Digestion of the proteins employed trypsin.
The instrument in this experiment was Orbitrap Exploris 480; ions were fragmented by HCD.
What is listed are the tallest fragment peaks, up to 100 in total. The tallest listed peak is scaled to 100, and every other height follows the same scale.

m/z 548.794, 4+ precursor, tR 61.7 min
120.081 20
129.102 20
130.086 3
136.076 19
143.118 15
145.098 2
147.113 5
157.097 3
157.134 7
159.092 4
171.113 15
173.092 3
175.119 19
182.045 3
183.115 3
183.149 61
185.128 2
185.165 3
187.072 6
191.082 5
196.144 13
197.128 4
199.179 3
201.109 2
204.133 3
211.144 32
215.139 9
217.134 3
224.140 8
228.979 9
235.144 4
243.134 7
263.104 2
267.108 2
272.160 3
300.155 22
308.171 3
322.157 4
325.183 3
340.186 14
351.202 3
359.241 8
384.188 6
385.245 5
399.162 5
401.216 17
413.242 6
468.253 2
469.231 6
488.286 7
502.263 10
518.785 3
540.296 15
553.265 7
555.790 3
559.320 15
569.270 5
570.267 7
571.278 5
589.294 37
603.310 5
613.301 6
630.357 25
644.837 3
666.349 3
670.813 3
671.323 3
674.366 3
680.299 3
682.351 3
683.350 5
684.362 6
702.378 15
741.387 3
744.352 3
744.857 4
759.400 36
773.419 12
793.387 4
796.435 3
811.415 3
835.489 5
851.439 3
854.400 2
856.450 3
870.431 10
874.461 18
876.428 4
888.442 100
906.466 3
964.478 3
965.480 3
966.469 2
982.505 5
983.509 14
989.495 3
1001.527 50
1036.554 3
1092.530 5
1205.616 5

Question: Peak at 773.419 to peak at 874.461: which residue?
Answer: The gap comes to 101.042. The residue that fits is threonine (T), residue mass 101.048.

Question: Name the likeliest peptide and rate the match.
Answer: IGEILGLHEDQLTALSTPER
Probability correct: 99%

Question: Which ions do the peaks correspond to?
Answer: 175.119 y1; 401.216 y3; 201.109 y3++; 502.263 y4; 589.294 y5; 702.378 y6; 773.419 y7; 874.461 y8; 171.113 b2; 300.155 b3; 413.242 b4; 1205.616 b11; 603.310 b11++; 384.188 y3-NH3; 571.278 y5-H2O; 684.362 y6-H2O; 856.450 y8-H2O; 143.118 a2; 272.160 a3; 385.245 a4; 308.171 internal-GLH

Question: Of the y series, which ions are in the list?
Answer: y1, y3, y4, y5, y6, y7 and y8.

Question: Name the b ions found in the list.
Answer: b2, b3, b4 and b11.